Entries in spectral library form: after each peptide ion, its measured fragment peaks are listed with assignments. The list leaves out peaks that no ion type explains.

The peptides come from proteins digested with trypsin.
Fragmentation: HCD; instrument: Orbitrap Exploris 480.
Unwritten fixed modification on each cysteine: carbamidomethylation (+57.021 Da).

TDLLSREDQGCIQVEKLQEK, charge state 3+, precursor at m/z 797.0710
129.102(999) (y1-H2O),
873.505(640) (y7),
1001.564(623) (y8),
774.439(548) (y6),
217.081(514) (b2),
133.043(484) (Imm-C(cam)),
1275.563(446) (b11),
791.406(439) (p-NH3 3+),
330.165(424) (b3),
147.113(370) (y1),
930.451(362) (b8),
974.482(341) (y16 2+ iso1),
1031.024(334) (y17 2+ iso1),
1058.514(332) (b9),
984.537(295) (y8-NH3),
101.071(266) (Imm-Q),
645.393(251) (y5),
973.984(247) (y16 2+),
1388.649(238) (b12),
1030.531(237) (y17 2+),
1115.548(225) (b10),
517.300(193) (y4),
1087.074(191) (y18 2+),
276.156(188) (y2),
130.086(180) (y1-NH3),
638.284(180) (b11 2+),
102.055(174) (Imm-E),
965.478(170) (y16-NH3 2+),
501.286(168) (y8 2+),
189.086(159) (a2),
258.144(158) (y2-H2O),
492.775(158) (y8-NH3 2+)
Match probability: 0.99

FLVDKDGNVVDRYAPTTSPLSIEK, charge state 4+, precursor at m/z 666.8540
120.081(999) (Imm-F),
233.164(746) (a2),
129.102(679) (y1-H2O),
686.408(507) (y6),
343.707(353) (y6 2+),
802.088(352) (y22 3+),
261.159(350) (b2),
102.055(268) (Imm-E),
796.916(247) (b14 2+),
773.438(219) (y7),
839.447(211) (y15 2+ iso1),
838.940(181) (y15 2+),
1031.529(180) (y19 2+),
147.113(171) (y1),
476.272(134) (y4),
136.076(126) (Imm-Y),
662.601(125) (p-NH3 4+),
874.481(124) (y8),
789.411(122) (y14 2+),
886.949(122) (b16-H2O 2+),
889.449(117) (b8),
769.057(116) (y21 3+)
Match probability: 0.99

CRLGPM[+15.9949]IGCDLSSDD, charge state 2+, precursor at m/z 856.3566
844.416(999) (b7),
1176.494(738) (b10),
588.751(731) (b10 2+),
1289.578(660) (b11),
249.071(627) (y2),
203.066(522) (int. SD),
731.331(474) (b6),
816.422(417) (a7),
423.136(406) (y4),
487.245(403) (b4),
336.103(383) (y3),
901.439(378) (b8),
333.085(368) (int. GCD),
317.139(338) (b2),
1376.612(333) (b12),
645.293(295) (b11 2+),
688.809(273) (b12 2+),
1061.476(272) (b9),
446.170(259) (int. IGCD),
430.224(254) (b3),
133.043(253) (a1),
175.071(241) (int. SS),
1112.501(237) (b10-CH4SO),
290.098(229) (int. SSD),
679.802(199) (b12-H2O 2+),
405.125(185) (y4-H2O),
300.114(162) (b2-NH3),
272.087(160) (int. SSD-H2O),
134.045(156) (y1),
868.301(149) (y8),
201.123(141) (int. LS),
847.855(141) (p-H2O 2+ iso1),
824.357(137) (p-CH4SO 2+),
780.421(136) (b7-CH4SO),
981.374(125) (y9),
451.223(124) (b8 2+),
847.354(124) (p-H2O 2+),
536.218(119) (y5),
157.061(118) (int. SS-H2O),
1312.613(111) (b12-CH4SO)
Match probability: 0.99

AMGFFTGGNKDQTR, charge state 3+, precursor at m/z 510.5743
664.318(999) (y12 2+),
175.089(679) (a2),
120.081(532) (Imm-F),
562.278(473) (y10 2+),
875.432(342) (y8),
488.743(333) (y9 2+),
175.119(316) (y1),
976.479(273) (y9),
203.084(195) (b2),
101.071(181) (Imm-Q),
438.219(139) (y8 2+),
104.053(135) (Imm-M),
635.812(122) (y11 2+),
404.225(103) (y3),
1123.549(95) (y10),
818.404(91) (y7),
729.840(90) (y13 2+)
Match probability: 0.99